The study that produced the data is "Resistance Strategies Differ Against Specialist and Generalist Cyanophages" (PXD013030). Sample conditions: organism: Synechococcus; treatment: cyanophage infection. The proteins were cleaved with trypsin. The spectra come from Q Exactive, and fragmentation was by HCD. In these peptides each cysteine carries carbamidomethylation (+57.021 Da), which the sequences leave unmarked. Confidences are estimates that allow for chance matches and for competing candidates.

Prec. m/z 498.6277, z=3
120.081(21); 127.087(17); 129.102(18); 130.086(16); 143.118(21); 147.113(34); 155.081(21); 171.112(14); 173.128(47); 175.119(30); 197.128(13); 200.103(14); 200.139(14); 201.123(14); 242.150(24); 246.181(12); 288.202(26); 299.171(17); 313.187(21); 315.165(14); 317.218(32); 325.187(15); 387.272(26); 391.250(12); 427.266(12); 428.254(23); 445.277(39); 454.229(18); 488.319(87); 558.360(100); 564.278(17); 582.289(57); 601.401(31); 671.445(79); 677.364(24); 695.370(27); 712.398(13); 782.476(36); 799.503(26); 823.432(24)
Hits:
  GPGLEAGLQILQAVK, probability 99%
Theoretical neutral mass: 1492.8613 Da
Precursor mass error: -0.0 ppm
Explained intensity: 69%
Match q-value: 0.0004
Measured neutral mass: 1492.861 Da
Order taken from the database: G1-P2, G3-L4, A6-G7
Fragment assignments: a2 127.087; y1-H2O 129.102; y1-NH3 130.086; int GL-CO 143.118; y1 147.113; b2 155.081; int GL 171.112; int QA 200.103; int LQ 242.150; y2 246.181; int GLQ 299.171; int LQA 313.187; y3 317.218; b4 325.187; y4-H2O 427.266; y4-NH3 428.254; y4 445.277; b5 454.229; y5 558.360; b7-H2O 564.278; b7 582.289; y6 671.445; b8-H2O 677.364; b8 695.370; y7-NH3 782.476; y7 799.503; b9 823.432